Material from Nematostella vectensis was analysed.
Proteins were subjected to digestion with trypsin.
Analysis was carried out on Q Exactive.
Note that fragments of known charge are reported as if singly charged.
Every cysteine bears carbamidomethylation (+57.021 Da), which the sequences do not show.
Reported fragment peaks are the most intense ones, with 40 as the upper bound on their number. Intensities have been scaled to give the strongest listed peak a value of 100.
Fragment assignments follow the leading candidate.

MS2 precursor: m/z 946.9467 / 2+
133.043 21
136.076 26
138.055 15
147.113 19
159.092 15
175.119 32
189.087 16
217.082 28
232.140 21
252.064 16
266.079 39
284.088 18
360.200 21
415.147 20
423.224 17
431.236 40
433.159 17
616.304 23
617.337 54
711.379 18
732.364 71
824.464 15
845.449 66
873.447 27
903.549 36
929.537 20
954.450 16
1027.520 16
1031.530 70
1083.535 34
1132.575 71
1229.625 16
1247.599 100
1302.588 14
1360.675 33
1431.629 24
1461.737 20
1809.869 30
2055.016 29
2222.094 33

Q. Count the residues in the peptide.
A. 17 residues long.

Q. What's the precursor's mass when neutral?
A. That works out to 1891.879 Da: (m/z − 1.00728) × 2.

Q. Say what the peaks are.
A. 175.12 [y_1 +R] | 232.14 [y_2 +G] | 360.20 [y_3 +Q] | 431.24 [y_4 +A] | 617.34 [y_6 +SV] | 732.36 [y_7 +D] | 845.45 [y_8 +L] | 423.22 [y_8^2] | 1031.53 [y_9 +W] | 1132.58 [y_10 +T] | 1247.60 [y_11 +D] | 1360.68 [y_12 +L] | 1461.74 [y_13 +T] | 189.09 [DT-CO internal] | 217.08 [DT internal] | 133.04 [immonium C(cam)] | 159.09 [immonium W]

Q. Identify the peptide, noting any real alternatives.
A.
  VGCDTLDTWLDSVAQGR, 99%

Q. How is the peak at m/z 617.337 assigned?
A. The ion at m/z 617.337 is y_6, corresponding to the last 6 residues (SVAQGR), charge 1+.

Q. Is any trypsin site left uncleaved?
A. No.